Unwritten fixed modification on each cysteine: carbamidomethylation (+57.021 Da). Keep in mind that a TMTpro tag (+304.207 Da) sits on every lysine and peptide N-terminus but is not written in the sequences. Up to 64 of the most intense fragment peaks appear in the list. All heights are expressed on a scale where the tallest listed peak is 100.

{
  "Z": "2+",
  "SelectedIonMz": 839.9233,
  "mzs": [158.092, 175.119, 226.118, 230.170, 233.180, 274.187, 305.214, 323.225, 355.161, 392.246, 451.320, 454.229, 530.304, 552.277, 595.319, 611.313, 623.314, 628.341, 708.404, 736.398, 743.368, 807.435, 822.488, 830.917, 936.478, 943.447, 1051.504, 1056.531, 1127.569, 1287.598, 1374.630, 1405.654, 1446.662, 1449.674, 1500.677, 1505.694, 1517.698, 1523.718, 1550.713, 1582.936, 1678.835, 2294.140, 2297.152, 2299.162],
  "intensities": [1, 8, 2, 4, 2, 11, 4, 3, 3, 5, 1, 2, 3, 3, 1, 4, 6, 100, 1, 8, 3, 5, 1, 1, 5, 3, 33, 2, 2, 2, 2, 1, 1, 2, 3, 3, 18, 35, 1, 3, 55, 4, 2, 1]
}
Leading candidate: SCALAEDPQEVR (prob. 99%)
Mods: only the fixed ones
Error: +0.2 ppm
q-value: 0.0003
Protein: Cell division cycle and apoptosis regulator protein 1 (CCAR1, A0A9F2KU87)
Location: 462-473
Organism: Python bivittatus
Precursor neutral mass: 1677.832 Da
Fragment annotation:
| m/z | ion |
|---|---|
| 158.092 | y_1-17 |
| 175.119 | y_1 |
| 226.118 | int PQ |
| 274.187 | y_2 |
| 305.214 | whole tag |
| 355.161 | int PQE |
| 392.246 | b_1 |
| 454.229 | int PQEV |
| 552.277 | b_2 |
| 595.319 | a_3 |
| 611.313 | y_5-17 |
| 623.314 | b_3 |
| 628.341 | y_5 |
| 708.404 | a_4 |
| 736.398 | b_4 |
| 743.368 | y_6 |
| 807.435 | b_5 |
| 830.917 | parent-18^2 |
| 936.478 | b_6 |
| 943.447 | y_8 |
| 1051.504 | b_7 |
| 1056.531 | y_9 |
| 1127.569 | y_10 |
| 1287.598 | y_11 |
| 1405.654 | b_10 |
| 1678.835 | parent |

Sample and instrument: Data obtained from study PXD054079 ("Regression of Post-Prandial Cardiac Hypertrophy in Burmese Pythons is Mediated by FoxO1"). Organism of origin: Python bivittatus. Recorded for this sample: material: heart ventricle tissue; mixed: pooled feeding timepoints (TMT multiplex). The protein sample was treated with trypsin for digestion. Data were collected on Q Exactive HF-X. Peaks come from MaxQuant's processed lists, in which most multiply charged fragments are given as 1+.